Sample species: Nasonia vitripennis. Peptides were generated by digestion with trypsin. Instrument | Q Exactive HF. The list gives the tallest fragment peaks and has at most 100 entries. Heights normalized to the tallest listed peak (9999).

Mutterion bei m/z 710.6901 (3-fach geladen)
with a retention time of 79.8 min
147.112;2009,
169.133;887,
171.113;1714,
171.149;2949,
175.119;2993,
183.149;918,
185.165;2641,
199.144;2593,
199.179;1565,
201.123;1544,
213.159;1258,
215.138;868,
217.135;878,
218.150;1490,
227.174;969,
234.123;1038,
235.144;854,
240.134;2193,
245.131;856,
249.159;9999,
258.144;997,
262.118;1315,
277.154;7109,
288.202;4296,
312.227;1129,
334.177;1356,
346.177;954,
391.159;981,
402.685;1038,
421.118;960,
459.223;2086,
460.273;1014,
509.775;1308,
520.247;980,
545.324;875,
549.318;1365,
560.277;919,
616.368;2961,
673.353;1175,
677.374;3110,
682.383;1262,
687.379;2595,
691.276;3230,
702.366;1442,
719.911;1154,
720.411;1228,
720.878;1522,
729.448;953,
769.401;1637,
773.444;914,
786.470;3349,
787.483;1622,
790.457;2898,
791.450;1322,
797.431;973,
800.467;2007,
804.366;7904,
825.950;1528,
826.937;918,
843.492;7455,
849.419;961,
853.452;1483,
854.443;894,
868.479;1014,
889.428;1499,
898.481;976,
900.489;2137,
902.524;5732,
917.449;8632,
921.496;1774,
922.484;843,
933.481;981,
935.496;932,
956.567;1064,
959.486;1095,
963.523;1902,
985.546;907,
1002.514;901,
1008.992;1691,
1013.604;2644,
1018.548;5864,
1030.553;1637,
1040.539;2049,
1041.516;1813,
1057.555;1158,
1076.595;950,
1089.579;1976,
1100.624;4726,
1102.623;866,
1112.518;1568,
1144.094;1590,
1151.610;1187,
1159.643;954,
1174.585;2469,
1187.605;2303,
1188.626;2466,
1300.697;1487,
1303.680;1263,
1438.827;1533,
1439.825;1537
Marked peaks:
1018.548  y8
677.374  y5
175.119  y1
790.457  y6
1089.579  y9
921.496  y7
171.113  b2
1008.992  y17 2+
769.401  y13 2+
1112.518  b10
720.878  y12 2+
549.318  y4
334.177  b3
509.775  y8 2+
1303.680  y11
849.419  y14 2+
Likeliest peptide: LGYVC[+57.0215]PHDVAPMLQQFVR
Assignment confidence: 0.99
Modified residues: carbamidomethylation on C5
Precursor error: -3.1 ppm
Cleavages seen: 14 of 17
Organism: Nasonia vitripennis
Measured neutral mass: 2129.048 Da
Another precursor seems to contribute: RM[+15.9949]ANSDILISGLGGLGVEIAK, 3+, precursor 710.73. Ions: y1 147.112, y2 218.150, y4 460.273, y6 616.368, y7 729.448, y8 786.470, b7 804.366, y9 843.492, b8 917.449, y11 1013.604, y12 1100.624, b11 1174.585